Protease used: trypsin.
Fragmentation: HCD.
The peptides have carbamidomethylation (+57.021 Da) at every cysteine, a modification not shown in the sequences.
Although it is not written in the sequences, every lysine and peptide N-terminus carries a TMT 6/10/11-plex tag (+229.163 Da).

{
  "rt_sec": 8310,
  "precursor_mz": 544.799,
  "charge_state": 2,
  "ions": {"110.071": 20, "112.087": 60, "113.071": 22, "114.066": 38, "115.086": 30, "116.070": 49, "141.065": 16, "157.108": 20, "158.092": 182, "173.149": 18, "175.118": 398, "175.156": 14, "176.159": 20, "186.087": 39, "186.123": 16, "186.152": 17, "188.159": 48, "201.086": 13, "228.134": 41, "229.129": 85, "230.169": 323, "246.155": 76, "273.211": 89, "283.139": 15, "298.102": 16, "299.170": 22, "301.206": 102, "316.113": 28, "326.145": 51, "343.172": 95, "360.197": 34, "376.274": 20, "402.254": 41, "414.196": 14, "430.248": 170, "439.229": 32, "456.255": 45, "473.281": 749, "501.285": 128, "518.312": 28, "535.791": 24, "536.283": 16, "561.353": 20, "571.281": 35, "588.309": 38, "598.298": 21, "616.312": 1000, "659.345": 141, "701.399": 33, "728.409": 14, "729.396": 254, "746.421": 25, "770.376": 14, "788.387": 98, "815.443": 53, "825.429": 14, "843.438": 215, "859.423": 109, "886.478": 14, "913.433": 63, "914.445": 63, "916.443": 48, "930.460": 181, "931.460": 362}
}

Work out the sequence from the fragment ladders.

Since the precursor at m/z 544.799 has charge 2+, its neutral mass is 1087.583 Da.

The y ladder begins at 19.018 (water plus a proton) and is read from the C-terminus:
y1 175.118: +156.100 = R
y2 246.155: +71.037 = A
y3 360.197: +114.042 = N
y4 473.281: +113.084 = L/I
y5 588.309: +115.028 = D
y6 659.345: +71.036 = A
y7 788.387: +129.042 = E
Step from the last y ion to MH+: 300.20 = A with the terminal +229.16

b ladder (N-terminus first), start = proton (1.007):
b1 301.206: +300.199 = A with the terminal +229.16
b2 430.248: +129.042 = E
b3 501.285: +71.037 = A
b4 616.312: +115.027 = D
b5 729.396: +113.084 = L/I
b6 843.438: +114.042 = N
What remains between the final b ion and the whole peptide (MH+, less water)? 227.14 = a gap (could be A + R, or L/I + N, or Q + V, in either order)

Sequence matched: AEADLNAR (theoretical mass 1087.582 Da). Telling L from I takes more than these masses.

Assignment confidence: confident, 99%
What each peak is: 112.09 [immonium R-17]; 157.11 [y1-18]; 158.09 [y1-17]; 175.12 [y1]; 186.09 [int NA]; 201.09 [int EA]; 228.13 [int LN]; 229.13 [y2-17]; 230.17 [tag ion]; 246.16 [y2]; 273.21 [a1]; 298.10 [int EAD-18]; 299.17 [int LNA]; 301.21 [b1]; 316.11 [int EAD]; 343.17 [y3-17]; 360.20 [y3]; 402.25 [a2]; 414.20 [int ADLN]; 430.25 [b2]; 456.26 [y4-17]; 473.28 [y4]; 501.29 [b3]; 535.79 [parent-18^2]; 536.28 [parent-17^2]; 571.28 [y5-17]; 588.31 [y5]; 598.30 [b4-18]; 616.31 [b4]; 659.35 [y6]; 701.40 [a5]; 729.40 [b5]; 770.38 [y7-18]; 788.39 [y7]; 815.44 [a6]; 825.43 [b6-18]; 843.44 [b6]